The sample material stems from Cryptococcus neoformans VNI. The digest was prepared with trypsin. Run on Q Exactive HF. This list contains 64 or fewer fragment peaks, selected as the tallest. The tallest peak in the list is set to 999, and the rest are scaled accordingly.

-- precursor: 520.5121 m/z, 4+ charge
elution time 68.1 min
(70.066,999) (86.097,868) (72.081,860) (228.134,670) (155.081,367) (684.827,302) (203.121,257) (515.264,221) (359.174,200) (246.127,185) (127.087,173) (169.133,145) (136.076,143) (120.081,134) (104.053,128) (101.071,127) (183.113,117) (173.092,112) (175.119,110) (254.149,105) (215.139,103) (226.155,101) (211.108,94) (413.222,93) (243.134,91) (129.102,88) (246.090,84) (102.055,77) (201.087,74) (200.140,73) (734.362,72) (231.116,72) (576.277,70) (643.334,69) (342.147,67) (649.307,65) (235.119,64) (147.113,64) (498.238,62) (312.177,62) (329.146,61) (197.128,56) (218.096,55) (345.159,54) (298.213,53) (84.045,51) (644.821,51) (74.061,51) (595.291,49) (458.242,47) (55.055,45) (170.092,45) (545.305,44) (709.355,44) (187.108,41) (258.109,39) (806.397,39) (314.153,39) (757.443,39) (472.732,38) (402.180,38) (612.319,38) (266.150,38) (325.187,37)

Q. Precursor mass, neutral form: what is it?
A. Multiplying (m/z − 1.00728) by 4 gives a neutral mass of 2078.019 Da.

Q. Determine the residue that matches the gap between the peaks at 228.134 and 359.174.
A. Measured gap 131.040 versus residue mass 131.040: a match to methionine (M).

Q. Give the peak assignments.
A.
175.119 → y(1) +R
312.177 → y(2) +H
643.334 → y(5) +SML
806.397 → y(6) +Y
649.307 → y(10)^2
684.827 → y(11)^2 +A
734.362 → y(12)^2 +V
228.134 → b(2) +LN
359.174 → b(3) +M
458.242 → b(4) +V
515.264 → b(5) +G
612.319 → b(6) +P
576.277 → y(9)-NH3^2
211.108 → b(2)-NH3
342.147 → b(3)-NH3
498.238 → b(5)-NH3
595.291 → b(6)-NH3
200.140 → a(2)
127.087 → internal GP-CO
155.081 → internal GP
169.133 → internal PV-CO
173.092 → internal AE-CO
197.128 → internal PV
201.087 → internal AE
203.121 → internal MV-CO
218.096 → internal NM-CO
231.116 → internal MV
235.119 → internal PH
246.090 → internal NM
254.149 → internal VGP
258.109 → internal EQ
325.187 → internal GPVA
329.146 → internal AEQ
345.159 → internal NMV
402.180 → internal NMVG
70.066 → immonium P
72.081 → immonium V
84.045 → immonium E-H2O
86.097 → immonium L/I
101.071 → immonium Q
102.055 → immonium E
104.053 → immonium M
136.076 → immonium Y

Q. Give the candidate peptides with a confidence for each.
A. LNMVGPVAEQPHYSMLHR - 99%

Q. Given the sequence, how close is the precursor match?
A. The theoretical m/z is 520.5120, which gives an error of +0.1 ppm.

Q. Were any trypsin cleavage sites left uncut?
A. No, none.

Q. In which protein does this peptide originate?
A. Voltage-gated potassium channel protein beta-2 subunit (CNAG_04209, J9VR76), residues 182 to 199.

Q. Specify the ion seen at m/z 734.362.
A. Peak at m/z 734.362, assigned y(12)^2: the last 12 residues (VAEQPHYSMLHR), charge 2+.